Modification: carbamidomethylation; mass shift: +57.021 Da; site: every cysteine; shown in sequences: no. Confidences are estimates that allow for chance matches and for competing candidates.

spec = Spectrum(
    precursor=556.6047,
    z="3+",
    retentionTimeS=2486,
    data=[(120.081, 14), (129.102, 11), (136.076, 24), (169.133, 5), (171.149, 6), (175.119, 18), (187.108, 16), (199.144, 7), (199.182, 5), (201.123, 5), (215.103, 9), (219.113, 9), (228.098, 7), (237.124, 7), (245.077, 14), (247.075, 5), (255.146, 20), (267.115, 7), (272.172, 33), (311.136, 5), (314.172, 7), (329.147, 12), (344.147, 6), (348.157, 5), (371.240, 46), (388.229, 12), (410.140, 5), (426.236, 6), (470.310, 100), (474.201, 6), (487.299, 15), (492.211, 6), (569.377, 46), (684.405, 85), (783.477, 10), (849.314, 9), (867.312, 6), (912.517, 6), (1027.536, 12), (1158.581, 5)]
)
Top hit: GSTTYMDEVDVVVPR - 99%
PTMs: none | Elemental formula: C71H114N18O26S | Calculated mass: 1666.7872 Da | Share of listed intensity explained: 81% | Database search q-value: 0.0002 | Observed mass: 1666.792 Da | Residues whose order the peaks leave open: G1-Y5
Peaks accounted for: 136.076 -> immonium Y; 171.149 -> internal VV-CO; 175.119 -> y1; 187.108 -> internal VD-CO; 199.144 -> internal VV; 215.103 -> internal VD; 228.098 -> b3-H2O; 245.077 -> internal DE; 247.075 -> internal MD; 255.146 -> y2-NH3; 272.172 -> y2; 314.172 -> internal VDV; 329.147 -> b4-H2O; 344.147 -> internal DEV; 371.240 -> y3; 410.140 -> internal YMD; 470.310 -> y4; 492.211 -> b5-H2O; 569.377 -> y5; 684.405 -> y6; 783.477 -> y7; 867.312 -> b8-H2O; 912.517 -> y8; 1027.536 -> y9; 1158.581 -> y10

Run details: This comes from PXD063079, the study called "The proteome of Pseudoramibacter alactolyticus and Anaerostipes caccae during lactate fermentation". The study covers Anaerostipes caccae and Pseudoramibacter alactolyticus. Recorded for this sample: material: cells; time: mid-exponential phase. The digesting enzyme was trypsin. The fragmentation method was HCD, and the measurements were made on Q Exactive.